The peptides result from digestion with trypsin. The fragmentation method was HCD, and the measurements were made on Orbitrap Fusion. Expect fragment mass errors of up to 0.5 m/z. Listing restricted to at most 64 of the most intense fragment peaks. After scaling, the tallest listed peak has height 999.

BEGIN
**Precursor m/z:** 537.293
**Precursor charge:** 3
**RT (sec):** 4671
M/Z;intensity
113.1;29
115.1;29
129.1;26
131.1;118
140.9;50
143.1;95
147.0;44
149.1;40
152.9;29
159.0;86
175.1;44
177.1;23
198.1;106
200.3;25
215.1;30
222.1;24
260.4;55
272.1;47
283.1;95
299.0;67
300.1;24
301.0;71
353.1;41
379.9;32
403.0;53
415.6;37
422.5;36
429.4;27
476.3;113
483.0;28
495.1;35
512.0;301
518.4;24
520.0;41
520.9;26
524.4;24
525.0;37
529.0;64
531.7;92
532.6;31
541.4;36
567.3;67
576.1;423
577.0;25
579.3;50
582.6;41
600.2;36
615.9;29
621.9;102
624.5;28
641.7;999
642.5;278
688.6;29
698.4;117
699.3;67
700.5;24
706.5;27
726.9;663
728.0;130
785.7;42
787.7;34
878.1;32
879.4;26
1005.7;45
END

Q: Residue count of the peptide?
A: Residues: 14.

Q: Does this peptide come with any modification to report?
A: Modifications to report: none.

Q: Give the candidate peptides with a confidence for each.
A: GTGIMQAFVFNLRR, probability 99%

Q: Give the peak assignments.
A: 641.7 [y10(2+)], 726.9 [y12(2+)], 576.1 [y9(2+)], 512.0 [y8(2+)], 131.1 [a2], 476.3 [y7(2+)], 198.1 [b3-H2O], 531.7 [precursor-H2O(3+)], 159.0 [b2], 175.1 [y1]

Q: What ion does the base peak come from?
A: m/z 641.7 = y10(2+); the last 10 residues (MQAFVFNLRR), charge 2+.

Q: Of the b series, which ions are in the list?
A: b2.